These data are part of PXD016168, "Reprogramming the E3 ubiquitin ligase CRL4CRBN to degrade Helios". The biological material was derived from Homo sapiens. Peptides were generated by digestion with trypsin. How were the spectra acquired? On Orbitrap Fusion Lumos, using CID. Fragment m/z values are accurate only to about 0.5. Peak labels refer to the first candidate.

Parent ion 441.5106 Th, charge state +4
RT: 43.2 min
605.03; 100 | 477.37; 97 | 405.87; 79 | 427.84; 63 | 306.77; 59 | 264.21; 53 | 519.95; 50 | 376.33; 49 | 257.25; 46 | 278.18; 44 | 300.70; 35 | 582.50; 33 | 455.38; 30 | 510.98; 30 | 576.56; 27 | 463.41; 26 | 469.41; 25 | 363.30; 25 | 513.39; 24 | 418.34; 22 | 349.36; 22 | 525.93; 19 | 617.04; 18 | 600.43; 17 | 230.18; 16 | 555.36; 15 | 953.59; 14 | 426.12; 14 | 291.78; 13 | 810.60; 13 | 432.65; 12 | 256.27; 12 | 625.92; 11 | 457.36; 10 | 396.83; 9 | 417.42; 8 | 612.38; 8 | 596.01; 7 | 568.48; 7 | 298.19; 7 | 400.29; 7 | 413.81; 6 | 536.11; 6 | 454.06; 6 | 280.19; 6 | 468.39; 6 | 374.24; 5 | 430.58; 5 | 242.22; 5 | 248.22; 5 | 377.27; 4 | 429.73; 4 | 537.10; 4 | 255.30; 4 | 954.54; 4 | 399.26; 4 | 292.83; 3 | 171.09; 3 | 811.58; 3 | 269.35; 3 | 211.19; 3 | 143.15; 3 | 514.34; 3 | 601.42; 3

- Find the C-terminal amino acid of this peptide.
  Lysine, written K.

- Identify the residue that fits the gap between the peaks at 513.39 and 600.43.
  The step is 87.04; serine (S) has residue mass 87.03 and matches it.

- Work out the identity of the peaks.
  y1 +K[TMT6plex] 376.33, y2 +H 513.39, y2²⁺ 257.25, y3 +S 600.43, y3²⁺ 300.70, y5 +PL 810.60, y5²⁺ 405.87, y6²⁺ +V 455.38, y7²⁺ +E 519.95, y8²⁺ +L 576.56, y9²⁺ +G 605.03, b2 +[TMT6plex]-ST 418.34, b3 +H 555.36, b3²⁺ 278.18, b4 +G 612.38, b4²⁺ 306.77, b5²⁺ +L 363.30, b6²⁺ +E 427.84, b7 +V 953.59, b7²⁺ 477.37, b8²⁺ +P 525.93, b9²⁺ +L 582.50, b10²⁺ +S 625.92, b11³⁺ +H 463.41, y7-H2O²⁺ 510.98, b2-H2O 400.29, b10-H2O²⁺ 617.04, y1+i 377.27, y2+i 514.34, y3+i 601.42, y5+i 811.58, b7+i 954.54

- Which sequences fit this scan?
  [TMT6plex]-STHGLEVPLSHK[TMT6plex] 99%

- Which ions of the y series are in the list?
  y1, y2, y3, y5, y6, y7, y8 and y9.